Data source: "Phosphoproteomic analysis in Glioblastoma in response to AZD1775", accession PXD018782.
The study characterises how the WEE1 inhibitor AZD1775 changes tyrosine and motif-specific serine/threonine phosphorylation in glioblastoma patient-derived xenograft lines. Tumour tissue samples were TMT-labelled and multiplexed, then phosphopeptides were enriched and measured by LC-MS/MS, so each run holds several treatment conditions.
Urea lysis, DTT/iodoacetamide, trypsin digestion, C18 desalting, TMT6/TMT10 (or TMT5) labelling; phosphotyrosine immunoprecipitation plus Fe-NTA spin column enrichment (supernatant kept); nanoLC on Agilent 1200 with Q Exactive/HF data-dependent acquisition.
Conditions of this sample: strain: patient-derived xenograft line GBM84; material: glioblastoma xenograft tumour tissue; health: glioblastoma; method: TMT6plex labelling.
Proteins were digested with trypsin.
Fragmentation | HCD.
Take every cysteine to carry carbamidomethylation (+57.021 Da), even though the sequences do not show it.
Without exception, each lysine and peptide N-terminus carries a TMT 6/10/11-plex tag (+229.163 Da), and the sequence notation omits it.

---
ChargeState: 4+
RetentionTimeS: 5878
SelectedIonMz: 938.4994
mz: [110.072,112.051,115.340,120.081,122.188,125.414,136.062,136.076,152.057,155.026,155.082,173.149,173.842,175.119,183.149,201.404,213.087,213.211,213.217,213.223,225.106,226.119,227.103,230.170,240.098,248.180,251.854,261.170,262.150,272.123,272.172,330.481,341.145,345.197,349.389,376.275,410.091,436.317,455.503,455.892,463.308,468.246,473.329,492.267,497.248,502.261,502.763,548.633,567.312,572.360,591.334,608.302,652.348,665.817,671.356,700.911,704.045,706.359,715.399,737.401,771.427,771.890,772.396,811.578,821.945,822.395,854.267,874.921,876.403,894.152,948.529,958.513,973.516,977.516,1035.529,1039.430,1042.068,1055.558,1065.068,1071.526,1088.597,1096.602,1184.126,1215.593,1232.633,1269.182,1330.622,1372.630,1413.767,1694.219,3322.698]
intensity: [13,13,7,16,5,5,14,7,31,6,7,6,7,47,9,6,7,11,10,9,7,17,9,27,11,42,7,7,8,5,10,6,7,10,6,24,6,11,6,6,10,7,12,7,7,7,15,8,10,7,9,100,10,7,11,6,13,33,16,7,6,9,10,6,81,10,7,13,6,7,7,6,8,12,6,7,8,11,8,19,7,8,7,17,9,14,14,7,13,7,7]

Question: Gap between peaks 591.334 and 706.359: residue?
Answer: The observed gap, 115.025, agrees with the residue mass of aspartate (D), 115.027.

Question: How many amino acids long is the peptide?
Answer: Residues: 26.

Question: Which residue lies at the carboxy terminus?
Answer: That is arginine (R).

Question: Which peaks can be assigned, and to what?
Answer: 175.119: y1 +R; 502.261: y5^2; 1215.593: y7 +PD; 608.302: y7^2; 1330.622: y8 +D; 665.817: y8^2; 771.890: y10^2 +LV; 671.356: y15^3; 894.152: y19^3; 345.197: b1 +D; 492.267: b2 +F; 591.334: b3 +V; 706.359: b4 +D; 1071.526: b7 +HLD; 821.945: b10^2 +KVD; 977.516: b13^2 +PVD; 1055.558: b15^2 +GV; 704.045: b15^3; 1035.529: b23^3; 213.087: internal-DP; 272.123: internal-VDG; 468.246: internal-PVDGV; 567.312: internal-PVDGVV; 572.360: internal-DKV; 110.072: immonium H; 120.081: immonium F; 136.076: immonium Y; 230.170: whole tag; 772.396: y10^2 iso1

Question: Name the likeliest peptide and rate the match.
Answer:
* DFVDHLDKVDPVDGVVLVDPDY(ph)LKDR: 0.99